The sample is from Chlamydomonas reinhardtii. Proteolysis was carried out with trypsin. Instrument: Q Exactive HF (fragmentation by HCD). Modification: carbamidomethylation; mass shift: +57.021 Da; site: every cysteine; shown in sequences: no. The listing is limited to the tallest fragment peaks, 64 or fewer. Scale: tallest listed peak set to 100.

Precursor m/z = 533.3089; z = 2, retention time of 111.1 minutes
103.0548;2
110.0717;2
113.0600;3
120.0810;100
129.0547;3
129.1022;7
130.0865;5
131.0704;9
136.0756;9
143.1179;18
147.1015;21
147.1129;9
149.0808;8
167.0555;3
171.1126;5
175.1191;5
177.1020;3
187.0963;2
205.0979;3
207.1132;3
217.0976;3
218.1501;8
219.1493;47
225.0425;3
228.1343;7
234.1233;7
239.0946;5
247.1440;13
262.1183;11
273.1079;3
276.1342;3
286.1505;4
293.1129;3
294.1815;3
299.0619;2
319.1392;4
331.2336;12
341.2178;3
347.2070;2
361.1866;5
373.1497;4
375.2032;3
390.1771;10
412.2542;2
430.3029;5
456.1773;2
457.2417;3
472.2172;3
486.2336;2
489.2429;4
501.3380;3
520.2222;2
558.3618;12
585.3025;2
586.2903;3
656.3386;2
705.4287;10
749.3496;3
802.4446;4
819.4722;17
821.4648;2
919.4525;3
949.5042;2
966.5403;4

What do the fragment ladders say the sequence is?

The precursor appears at m/z 533.3089 with charge 2+; its neutral mass is 1064.603 Da.

y series (read from the C-terminus; start 19.018, water plus a proton):
y1 147.1129: +128.0951 = K
y2 218.1501: +71.0372 = A
y3 331.2336: +113.0835 = L/I
y4 430.3029: +99.0693 = V
y5 501.3380: +71.0351 = A
y6 558.3618: +57.0238 = G
y7 705.4287: +147.0669 = F
y8 819.4722: +114.0435 = N
y9 966.5403: +147.0681 = F
Delta (MH+ - last y): 99.07 = V

b series from the N-terminal end, starting value H+ (1.007):
b2 247.1440: +246.1367 = a mass that would fit F + V
b3 361.1866: +114.0426 = N

The assignment is VFNFGAVLAK, and calculation gives its mass as 1064.602 Da. Caveat: nothing in these steps tells L from I.

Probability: 99%
Fragment ions:
120.0810 → immonium F
129.1022 → y1-H2O
130.0865 → y1-NH3
143.1179 → int. AV-CO
147.1129 → y1
171.1126 → int. AV
177.1020 → int. FG-CO
205.0979 → int. FG
218.1501 → y2
219.1493 → a2
228.1343 → int. GAV
234.1233 → int. FN-CO
247.1440 → b2
262.1183 → int. FN
276.1342 → int. FGA
319.1392 → int. NFG
331.2336 → y3
341.2178 → int. GAVL
361.1866 → b3
375.2032 → int. FGAV
390.1771 → int. NFGA
430.3029 → y4
501.3380 → y5
558.3618 → y6
705.4287 → y7
802.4446 → y8-NH3
819.4722 → y8
966.5403 → y9